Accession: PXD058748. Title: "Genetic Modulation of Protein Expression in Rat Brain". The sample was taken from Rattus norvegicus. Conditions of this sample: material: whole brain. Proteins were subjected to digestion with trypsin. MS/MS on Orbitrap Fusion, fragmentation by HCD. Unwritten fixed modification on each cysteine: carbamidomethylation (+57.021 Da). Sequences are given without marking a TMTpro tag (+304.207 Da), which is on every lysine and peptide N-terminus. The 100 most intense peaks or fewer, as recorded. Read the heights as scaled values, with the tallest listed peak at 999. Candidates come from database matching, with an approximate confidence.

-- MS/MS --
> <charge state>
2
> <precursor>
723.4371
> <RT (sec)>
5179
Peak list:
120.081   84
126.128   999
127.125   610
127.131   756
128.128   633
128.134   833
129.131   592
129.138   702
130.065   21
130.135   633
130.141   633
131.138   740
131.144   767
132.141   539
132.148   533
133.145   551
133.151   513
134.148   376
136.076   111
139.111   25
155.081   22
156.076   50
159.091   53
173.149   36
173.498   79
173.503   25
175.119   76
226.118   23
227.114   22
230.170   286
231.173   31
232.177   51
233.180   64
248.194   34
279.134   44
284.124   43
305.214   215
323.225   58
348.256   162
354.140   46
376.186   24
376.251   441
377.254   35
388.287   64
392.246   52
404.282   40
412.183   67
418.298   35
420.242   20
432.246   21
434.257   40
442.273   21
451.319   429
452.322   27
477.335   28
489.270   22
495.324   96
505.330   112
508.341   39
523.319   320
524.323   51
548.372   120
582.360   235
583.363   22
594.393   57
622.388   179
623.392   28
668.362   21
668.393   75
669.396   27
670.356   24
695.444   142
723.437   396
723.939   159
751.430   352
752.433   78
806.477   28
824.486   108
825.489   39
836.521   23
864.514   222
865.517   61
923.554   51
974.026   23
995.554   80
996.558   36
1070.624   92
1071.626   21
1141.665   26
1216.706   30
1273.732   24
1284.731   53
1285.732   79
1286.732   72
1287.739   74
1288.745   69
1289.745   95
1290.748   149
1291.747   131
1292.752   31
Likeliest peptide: AFVELMK
How sure: 99%
PTMs: only the fixed ones; Theoretical neutral mass: 1444.8609 Da; Error: -0.9 ppm; Share of listed intensity explained: 84%; Backbone bonds with an ion: 6 of 6; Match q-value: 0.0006
Annotation: imm F (120.08), reporter (126.13), reporter (127.13), reporter (127.13), reporter (128.13), reporter (128.13), reporter (129.13), reporter (129.14), reporter (130.14), reporter (130.14), reporter (131.14), reporter (131.14), reporter (132.14), reporter (132.15), reporter (133.15), reporter (133.15), reporter (134.15), intact tag (305.21), a1 (348.26), internal-FVE (376.19), b1 (376.25), b1 isotope (377.25), y1 (451.32), y1 isotope (452.32), internal-FVEL (489.27), a2 (495.32), b2 (523.32), b2 isotope (524.32), y2 (582.36), y2 isotope (583.36), a3 (594.39), b3 (622.39), b3 isotope (623.39), y3 (695.44), prec 2+ (723.44), prec 2+ isotope (723.94), b4 (751.43), b4 isotope (752.43), y4-H2O (806.48), y4 (824.49), y4 isotope (825.49), a5 (836.52), b5 (864.51), b5 isotope (865.52), y5 (923.55), b6 (995.55), b6 isotope (996.56), y6 (1070.62), y6 isotope (1071.63)